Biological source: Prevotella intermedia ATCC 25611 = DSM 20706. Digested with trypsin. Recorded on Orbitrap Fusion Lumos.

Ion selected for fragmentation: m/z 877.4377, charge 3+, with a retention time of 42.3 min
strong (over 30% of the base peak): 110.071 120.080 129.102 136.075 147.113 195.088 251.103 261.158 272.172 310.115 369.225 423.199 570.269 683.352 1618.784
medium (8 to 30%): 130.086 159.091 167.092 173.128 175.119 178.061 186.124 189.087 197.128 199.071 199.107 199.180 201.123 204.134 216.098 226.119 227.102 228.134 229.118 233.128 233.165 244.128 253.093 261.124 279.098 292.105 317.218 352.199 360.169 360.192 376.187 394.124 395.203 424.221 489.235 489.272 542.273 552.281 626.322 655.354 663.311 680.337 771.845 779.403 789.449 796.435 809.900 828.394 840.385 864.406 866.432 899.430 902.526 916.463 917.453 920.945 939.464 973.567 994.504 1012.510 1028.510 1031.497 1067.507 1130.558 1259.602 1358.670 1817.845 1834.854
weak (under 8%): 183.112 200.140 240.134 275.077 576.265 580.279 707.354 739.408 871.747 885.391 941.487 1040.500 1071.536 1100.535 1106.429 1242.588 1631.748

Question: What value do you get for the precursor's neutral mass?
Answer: A neutral mass of 2629.291 Da follows from (m/z − 1.00728) × 3.

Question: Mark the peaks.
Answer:
| m/z | ion |
|---|---|
| 147.113 | y1 |
| 261.158 | y2 |
| 424.221 | y3 |
| 552.281 | y4 |
| 680.337 | y5 |
| 779.403 | y6 |
| 916.463 | y7 |
| 1031.497 | y8 |
| 1130.558 | y9 |
| 1259.602 | y10 |
| 1358.670 | y11 |
| 1618.784 | y13 |
| 809.900 | y13++ |
| 1834.854 | y15 |
| 195.088 | b2 |
| 310.115 | b3 |
| 423.199 | b4 |
| 570.269 | b5 |
| 683.352 | b6 |
| 796.435 | b7 |
| 1012.510 | b9 |
| 1242.588 | b21++ |
| 129.102 | y1-H2O |
| 130.086 | y1-NH3 |
| 244.128 | y2-NH3 |
| 663.311 | y5-NH3 |
| 899.430 | y7-NH3 |
| 1817.845 | y15-NH3 |
| 292.105 | b3-H2O |
| 994.504 | b9-H2O |
| 167.092 | a2 |
| 395.203 | a4 |
| 542.273 | a5 |
| 655.354 | a6 |
| 173.128 | internal LS-CO |
| 183.112 | internal LS-H2O |
| 199.107 | internal EP-CO |
| 200.140 | internal VQ-CO |
| 201.123 | internal LS |
| 227.102 | internal EP |
| 228.134 | internal VQ |
| 229.118 | internal DI |
| 233.128 | internal PY-CO |
| 253.093 | internal HD |
| 261.124 | internal PY |
| 360.192 | internal PYV |
| 376.187 | internal DIF |
| 489.235 | internal EPYV |
| 489.272 | internal DIFI |
| 110.071 | imm H |
| 120.080 | imm F |
| 136.075 | imm Y |

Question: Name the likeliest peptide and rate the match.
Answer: {"GHDIFILSEPYVEVN(+0.98)HVQQYNK": 0.98}

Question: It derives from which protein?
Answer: Uncharacterized protein (CUB97_09355, A0A2M8MBF3), residues 100 to 121.

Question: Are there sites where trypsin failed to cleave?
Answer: No missed cleavages.

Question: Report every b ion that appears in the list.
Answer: b2, b3, b4, b5, b6, b7, b9 and b21.